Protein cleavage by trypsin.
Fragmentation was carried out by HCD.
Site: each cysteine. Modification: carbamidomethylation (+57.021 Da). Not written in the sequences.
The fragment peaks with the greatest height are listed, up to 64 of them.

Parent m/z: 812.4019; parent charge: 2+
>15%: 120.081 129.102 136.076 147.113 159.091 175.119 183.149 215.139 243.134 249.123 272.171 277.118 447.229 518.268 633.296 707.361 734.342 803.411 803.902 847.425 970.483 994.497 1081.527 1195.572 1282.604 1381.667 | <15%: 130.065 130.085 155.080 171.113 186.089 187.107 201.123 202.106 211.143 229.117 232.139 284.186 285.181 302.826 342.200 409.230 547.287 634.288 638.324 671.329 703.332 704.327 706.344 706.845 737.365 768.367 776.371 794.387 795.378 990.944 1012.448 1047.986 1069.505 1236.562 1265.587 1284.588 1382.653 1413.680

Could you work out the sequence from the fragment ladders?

The precursor m/z of 812.4019 at charge 2+ translates to a neutral mass of 1622.789 Da.

Beginning at water plus a proton (19.018), read the y ions from the C-terminus:
y1 175.119: +156.101 = R
y2 232.139: +57.020 = G
y4 447.229: +215.090 = a gap that could be N + T, or Q + S
y5 518.268: +71.039 = A
y6 633.296: +115.028 = D
y7 734.342: +101.046 = T
y8 847.425: +113.083 = L/I
y9 994.497: +147.072 = F
y10 1081.527: +87.030 = S
y11 1195.572: +114.045 = N
y12 1282.604: +87.032 = S
y13 1381.667: +99.063 = V
What is left from the last y ion to MH+: 242.13 = a gap that could be E + L/I, or K + N

b ladder, read from the N-terminal end, beginning with a proton (1.007):
b2 243.134: +242.127 = a gap that could be E + L/I, or K + N
b3 342.200: +99.066 = V

Result: (242.127 Da)VSNSFLTDA(215.090 Da)GR, incomplete where a mass is shown. Each L may be isoleucine.

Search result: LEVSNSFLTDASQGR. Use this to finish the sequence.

Gap 242.127 -> LE (242.127)
Gap 215.090 -> SQ (215.091)
The peptide's calculated mass is 1622.790 Da.

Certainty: 0.99
Fragment assignments: imm. F (120.081) | y1 (175.119) | QG internal (186.089) | VS internal (187.107) | EV-CO internal (201.123) | a2 (215.139) | EV internal (229.117) | y2 (232.139) | b2 (243.134) | b3 (342.200) | y4 (447.229) | y5 (518.268) | y6 (633.296) | y7 (734.342) | y8 (847.425) | y9 (994.497) | y10 (1081.527) | y11 (1195.572) | y12-NH3 (1265.587) | y12 (1282.604) | y13 (1381.667)